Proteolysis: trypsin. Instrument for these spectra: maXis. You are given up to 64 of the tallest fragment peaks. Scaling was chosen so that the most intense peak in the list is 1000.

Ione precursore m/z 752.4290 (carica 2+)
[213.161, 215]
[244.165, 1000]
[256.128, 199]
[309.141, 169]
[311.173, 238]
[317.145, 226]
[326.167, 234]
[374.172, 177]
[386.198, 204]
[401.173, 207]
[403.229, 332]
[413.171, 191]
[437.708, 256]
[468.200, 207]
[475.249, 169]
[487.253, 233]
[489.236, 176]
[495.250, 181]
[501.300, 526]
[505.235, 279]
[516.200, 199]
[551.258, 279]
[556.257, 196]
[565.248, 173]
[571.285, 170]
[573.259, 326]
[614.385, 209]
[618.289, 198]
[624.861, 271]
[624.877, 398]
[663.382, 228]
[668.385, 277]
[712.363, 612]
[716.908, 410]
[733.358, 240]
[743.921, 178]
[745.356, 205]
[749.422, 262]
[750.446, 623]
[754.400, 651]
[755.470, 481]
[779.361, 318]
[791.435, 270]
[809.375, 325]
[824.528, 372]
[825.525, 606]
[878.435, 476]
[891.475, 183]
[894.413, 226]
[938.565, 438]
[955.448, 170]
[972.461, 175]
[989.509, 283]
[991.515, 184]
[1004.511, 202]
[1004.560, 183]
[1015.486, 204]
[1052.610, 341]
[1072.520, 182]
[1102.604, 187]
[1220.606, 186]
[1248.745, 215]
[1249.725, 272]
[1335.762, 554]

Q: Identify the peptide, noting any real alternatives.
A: APSPVNNPLLGSLPK
Chance of being right: 0.99

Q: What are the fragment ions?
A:
mz,ion
244.165,y2+
256.128,b3+
311.173,PVN internal
501.300,y5+
614.385,y6+
624.877,y12++
668.385,y13++
716.908,y14++
743.921,parent-NH3++
824.528,y8+
938.565,y9+
1052.610,y10+
1248.745,y12+
1335.762,y13+

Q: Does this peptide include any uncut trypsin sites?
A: No site was missed.